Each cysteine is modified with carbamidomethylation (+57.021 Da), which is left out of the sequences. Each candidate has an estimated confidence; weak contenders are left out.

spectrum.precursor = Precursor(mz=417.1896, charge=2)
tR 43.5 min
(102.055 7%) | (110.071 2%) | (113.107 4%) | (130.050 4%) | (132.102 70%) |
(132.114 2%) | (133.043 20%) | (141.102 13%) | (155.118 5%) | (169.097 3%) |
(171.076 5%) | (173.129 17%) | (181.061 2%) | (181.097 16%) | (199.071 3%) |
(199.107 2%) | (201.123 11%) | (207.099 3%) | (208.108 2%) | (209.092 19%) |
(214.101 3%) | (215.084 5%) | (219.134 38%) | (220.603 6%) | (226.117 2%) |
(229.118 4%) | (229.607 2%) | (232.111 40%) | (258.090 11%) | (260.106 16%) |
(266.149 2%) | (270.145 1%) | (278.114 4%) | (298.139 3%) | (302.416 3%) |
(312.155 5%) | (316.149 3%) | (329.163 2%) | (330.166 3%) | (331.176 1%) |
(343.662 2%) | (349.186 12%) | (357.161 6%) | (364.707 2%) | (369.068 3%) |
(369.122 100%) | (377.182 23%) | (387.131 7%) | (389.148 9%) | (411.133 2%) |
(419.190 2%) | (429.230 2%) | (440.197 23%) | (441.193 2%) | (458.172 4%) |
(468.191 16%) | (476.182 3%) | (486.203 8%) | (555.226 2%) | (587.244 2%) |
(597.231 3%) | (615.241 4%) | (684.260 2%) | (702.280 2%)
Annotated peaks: 102.055 a_1+; 132.102 y_1+; 133.043 Imm-C(cam); 199.107 a_2+; 201.123 y_2-H2O+; 209.092 b_2-H2O+; 219.134 y_2+; 229.118 int(VE); 232.111 int(CV-CO); 258.090 int(PC); 260.106 int(CV); 298.139 int(VES-H2O); 316.149 int(VES); 330.166 y_3-H2O+; 357.161 int(PCV); 369.122 b_3-H2O+; 387.131 b_3+; 389.148 int(CVE); 429.230 y_4-H2O+; 468.191 b_4-H2O+; 476.182 int(CVES); 486.203 b_4+; 597.231 b_5-H2O+; 615.241 b_5+; 684.260 b_6-H2O+; 702.280 b_6+
Peptide call: EPCVESL (fairly high)
PTMs: only the fixed ones
Precursor error: +1.2 ppm
Share of listed intensity explained: 68%
Protein match: Apolipoprotein A-II (APOA2, P02652)
Neutral mass: 832.365 Da
Termini: one end was not made by the enzyme
Residues whose order the peaks leave open: E1-C3

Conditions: The analysed material came from Homo sapiens. The study profiles the synovial fluid proteome of patients with late-stage knee osteoarthritis (arthroplasty), early knee osteoarthritis (arthroscopy for degenerative meniscal tear) and deceased controls without knee osteoarthritis. It examines differential expression and protein co-expression across the groups. Samples were measured mainly by data-independent acquisition, with some data-dependent runs. Sample conditions: material: synovial fluid; clinical group: knee osteoarthritis. Digested with trypsin. Mass spectrometer Q Exactive HF-X, fragmentation HCD.